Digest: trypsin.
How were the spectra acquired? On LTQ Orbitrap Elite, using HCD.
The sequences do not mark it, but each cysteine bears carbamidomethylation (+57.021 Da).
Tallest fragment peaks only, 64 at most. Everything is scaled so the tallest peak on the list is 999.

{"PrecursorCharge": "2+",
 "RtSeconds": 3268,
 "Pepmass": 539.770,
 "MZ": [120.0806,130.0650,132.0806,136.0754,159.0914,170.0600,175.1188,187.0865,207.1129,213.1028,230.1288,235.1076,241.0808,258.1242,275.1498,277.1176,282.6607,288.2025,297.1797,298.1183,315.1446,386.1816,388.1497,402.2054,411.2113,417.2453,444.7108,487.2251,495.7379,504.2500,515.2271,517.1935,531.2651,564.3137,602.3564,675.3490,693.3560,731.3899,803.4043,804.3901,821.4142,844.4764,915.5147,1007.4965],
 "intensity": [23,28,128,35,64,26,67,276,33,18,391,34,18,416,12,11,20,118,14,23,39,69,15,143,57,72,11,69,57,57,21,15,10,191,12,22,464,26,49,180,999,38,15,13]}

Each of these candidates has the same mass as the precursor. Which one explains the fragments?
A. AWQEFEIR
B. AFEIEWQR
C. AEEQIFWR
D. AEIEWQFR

A fits best. Matching b and y ions: 13 for A, 4 for B, 3 for C and 3 for D.

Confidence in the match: 99%
Ions assigned: 120.0806: immonium F, 159.0914: immonium W, 175.1188: y1, 230.1288: a2, 258.1242: b2, 277.1176: internal EF, 282.6607: y4²⁺, 288.2025: y2, 315.1446: internal WQ, 386.1816: b3, 402.2054: y6-H2O²⁺, 411.2113: y6²⁺, 417.2453: y3, 495.7379: y7-NH3²⁺, 504.2500: y7²⁺, 515.2271: b4, 564.3137: y4, 675.3490: y5-H2O, 693.3560: y5, 803.4043: y6-H2O, 804.3901: y6-NH3, 821.4142: y6, 1007.4965: y7